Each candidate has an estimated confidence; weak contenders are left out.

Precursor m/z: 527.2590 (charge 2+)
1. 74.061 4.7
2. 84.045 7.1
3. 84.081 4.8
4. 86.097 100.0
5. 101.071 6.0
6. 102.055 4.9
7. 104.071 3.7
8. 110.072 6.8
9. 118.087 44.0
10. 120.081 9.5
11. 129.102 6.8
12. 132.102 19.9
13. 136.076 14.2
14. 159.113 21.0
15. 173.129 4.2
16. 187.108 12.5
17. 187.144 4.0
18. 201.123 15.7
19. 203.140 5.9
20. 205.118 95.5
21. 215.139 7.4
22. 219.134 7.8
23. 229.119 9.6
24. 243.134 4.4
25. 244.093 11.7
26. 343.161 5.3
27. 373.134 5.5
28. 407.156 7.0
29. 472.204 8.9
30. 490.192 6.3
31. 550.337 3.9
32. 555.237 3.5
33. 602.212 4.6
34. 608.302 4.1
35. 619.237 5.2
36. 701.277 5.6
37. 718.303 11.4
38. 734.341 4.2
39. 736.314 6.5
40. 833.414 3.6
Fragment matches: 118.087 y1 +V | 205.118 y2 +S | 229.119 b2 +VE | 343.161 b3 +N | 472.204 b4 +E | 736.314 b6 +YT | 187.108 y2-H2O | 718.303 b6-H2O | 201.123 a2 | 187.144 int TI-CO | 215.139 int TI | 244.093 int EN | 373.134 int ENE | 407.156 int NEY | 74.061 immonium T | 84.045 immonium E-H2O | 86.097 immonium L/I | 102.055 immonium E | 136.076 immonium Y
Peptide: VENEYTISV
Estimated confidence: 99%
Modifications: none; Share of listed intensity explained: 73%; Cleavages seen: 6 of 8; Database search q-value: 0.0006; Source protein: Phosphoinositide 3-kinase adapter protein 1 (PIK3AP1, Q6ZUJ8); Order not fixed by the main ion series: V1-E2, Y5-T6

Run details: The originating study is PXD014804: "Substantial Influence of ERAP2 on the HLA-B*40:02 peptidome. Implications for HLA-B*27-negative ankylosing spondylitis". The sample material stems from Homo sapiens. Experimental condition: strain: HMy2.C1R transfected with HLA-B*40:02; material: B lymphoblastoid cells; extract: HLA class I-bound peptides (W6/32 immunoaffinity, acid elution). The peptides were measured without protease digestion. Spectra were recorded on Q Exactive using HCD fragmentation.